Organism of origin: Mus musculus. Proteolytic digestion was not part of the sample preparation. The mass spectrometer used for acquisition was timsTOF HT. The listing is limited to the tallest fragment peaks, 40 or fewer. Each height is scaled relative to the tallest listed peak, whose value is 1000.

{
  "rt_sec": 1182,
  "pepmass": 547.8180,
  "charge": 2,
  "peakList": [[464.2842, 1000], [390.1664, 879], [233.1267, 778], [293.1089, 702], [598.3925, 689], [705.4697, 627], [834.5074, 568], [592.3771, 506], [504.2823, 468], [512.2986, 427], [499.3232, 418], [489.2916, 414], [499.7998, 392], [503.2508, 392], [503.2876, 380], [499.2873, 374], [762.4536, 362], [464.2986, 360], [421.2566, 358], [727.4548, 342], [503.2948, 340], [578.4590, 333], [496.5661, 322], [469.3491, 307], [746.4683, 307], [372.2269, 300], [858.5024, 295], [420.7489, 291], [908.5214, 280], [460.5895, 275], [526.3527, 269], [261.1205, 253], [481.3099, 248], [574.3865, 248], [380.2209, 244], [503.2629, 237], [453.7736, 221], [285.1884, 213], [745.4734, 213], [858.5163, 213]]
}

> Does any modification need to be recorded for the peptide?
None.

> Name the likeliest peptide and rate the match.
PYEIKKVFA
Conf.: confident, 99%
Also possible: nothing close

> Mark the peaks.
  233.1267 a2
  261.1205 b2
  380.2209 b6 2+
  390.1664 b3
  420.7489 b7-H2O 2+
  464.2842 y4
  469.3491 int. IKKV
  499.2873 y8 2+
  499.3232 int. EIKK
  503.2508 b4
  503.2948 b8 2+
  592.3771 y5
  705.4697 y6
  834.5074 y7
  858.5024 b7

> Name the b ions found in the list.
b2, b3, b4, b6, b7 and b8.

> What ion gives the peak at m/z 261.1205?
m/z 261.1205: b2, the first 2 residues (PY), charge 1+.

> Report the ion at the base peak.
At m/z 464.2842 the ion is y4, which denotes the last 4 residues (KVFA), charge 1+.

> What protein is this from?
WD repeat-containing protein 1 (Wdr1, O88342), residues 2 to 10.